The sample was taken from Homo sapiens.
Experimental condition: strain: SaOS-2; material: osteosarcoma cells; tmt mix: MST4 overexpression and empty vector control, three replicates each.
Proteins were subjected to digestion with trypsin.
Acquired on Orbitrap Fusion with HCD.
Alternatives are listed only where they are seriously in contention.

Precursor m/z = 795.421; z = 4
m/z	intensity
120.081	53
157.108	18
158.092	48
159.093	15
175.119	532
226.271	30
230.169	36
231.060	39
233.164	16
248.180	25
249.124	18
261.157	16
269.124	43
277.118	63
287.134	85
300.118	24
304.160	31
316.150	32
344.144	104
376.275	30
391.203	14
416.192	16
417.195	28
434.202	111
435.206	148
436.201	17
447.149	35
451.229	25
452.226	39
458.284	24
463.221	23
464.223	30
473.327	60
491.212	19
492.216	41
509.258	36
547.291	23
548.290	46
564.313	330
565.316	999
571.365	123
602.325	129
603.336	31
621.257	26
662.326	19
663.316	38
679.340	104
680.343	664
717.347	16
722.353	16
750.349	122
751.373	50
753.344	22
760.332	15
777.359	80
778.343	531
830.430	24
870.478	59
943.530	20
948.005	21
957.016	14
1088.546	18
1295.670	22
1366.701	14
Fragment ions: 175.119 = y_1 | 602.325 = y_6 | 717.347 = y_7 | 830.430 = y_8 | 943.530 = y_9 | 1295.670 = y_13 | 1366.701 = y_14 | 458.284 = b_2 | 571.365 = b_3 | 870.478 = b_6 | 1088.546 = b_8 | 157.108 = y_1-H2O | 158.092 = y_1-NH3 | 230.169 = intact tag | 159.093 = y_1-NH3 iso1
Hits:
- [TMT6plex]-DLLPSDM[Oxidation]AVALLEAQAGTGHIIDPATSAR, 90%
Modified residues: a TMT 6/10/11-plex tag on the N-terminus and oxidation on M7
Monoisotopic mass: 3177.6543 Da
Explained intensity: 20%
Backbone bonds with an ion: 11 of 28
Taxon: Homo sapiens
Neutral mass: 3177.655 Da
Order taken from the database: D1-L2, P4-D6, M7-A8, V9-Q15, G17-H20, P24-A28